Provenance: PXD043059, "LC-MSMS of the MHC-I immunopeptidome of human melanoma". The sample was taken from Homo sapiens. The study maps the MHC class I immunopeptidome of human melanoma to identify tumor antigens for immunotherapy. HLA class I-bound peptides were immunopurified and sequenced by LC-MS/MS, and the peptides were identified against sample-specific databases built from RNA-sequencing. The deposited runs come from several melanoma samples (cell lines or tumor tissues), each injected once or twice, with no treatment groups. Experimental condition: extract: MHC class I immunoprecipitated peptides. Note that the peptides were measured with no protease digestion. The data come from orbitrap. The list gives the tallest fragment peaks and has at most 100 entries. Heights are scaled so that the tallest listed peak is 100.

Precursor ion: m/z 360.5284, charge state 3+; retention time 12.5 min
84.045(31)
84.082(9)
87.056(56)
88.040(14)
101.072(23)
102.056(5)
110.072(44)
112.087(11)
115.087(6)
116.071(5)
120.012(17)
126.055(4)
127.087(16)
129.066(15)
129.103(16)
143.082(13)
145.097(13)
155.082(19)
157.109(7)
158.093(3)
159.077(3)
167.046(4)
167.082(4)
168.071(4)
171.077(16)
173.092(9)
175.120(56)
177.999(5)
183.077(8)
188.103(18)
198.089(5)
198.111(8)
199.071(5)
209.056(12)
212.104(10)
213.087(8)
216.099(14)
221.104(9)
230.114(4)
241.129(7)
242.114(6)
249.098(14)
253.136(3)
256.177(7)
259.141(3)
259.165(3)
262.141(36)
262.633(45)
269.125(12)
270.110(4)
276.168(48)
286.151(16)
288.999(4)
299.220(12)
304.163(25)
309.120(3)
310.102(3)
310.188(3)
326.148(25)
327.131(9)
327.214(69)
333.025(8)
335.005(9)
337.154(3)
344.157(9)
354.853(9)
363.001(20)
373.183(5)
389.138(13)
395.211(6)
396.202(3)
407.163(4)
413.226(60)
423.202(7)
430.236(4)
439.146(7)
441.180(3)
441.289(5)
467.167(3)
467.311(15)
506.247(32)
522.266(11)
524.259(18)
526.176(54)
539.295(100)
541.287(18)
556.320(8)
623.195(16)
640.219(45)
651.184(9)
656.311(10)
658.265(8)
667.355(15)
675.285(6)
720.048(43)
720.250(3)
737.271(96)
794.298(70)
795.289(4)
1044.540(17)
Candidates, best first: {"RVAPDQHTR": "99%"}
Mods: none
Formula: C44H74N18O14
Matched intensity: 40%
Source protein: Fanconi anemia group A protein (FANCA, O15360)
Protein positions: 1321-1329
Taxon: Homo sapiens
Stretches of unproven order: R1-V2
Ions assigned:
y1: 175.12
y2: 276.17
y3: 413.23
y4: 541.29
y5: 656.31
b2: 256.18
b3: 327.21
b5: 539.30
b6: 667.36
y1-18: 157.11
y1-17: 158.09
y2-17: 259.14
y3-18: 395.21
y3-17: 396.20
y3-18^2: 198.11
y4-17: 524.26
y4-18^2: 262.14
y4-17^2: 262.63
b3-17: 310.19
b5-17: 522.27
a3: 299.22
p-17^3: 354.85
imm(Q-17): 84.05
imm(D): 88.04
imm(Q): 101.07
imm(H): 110.07
imm(R-17): 112.09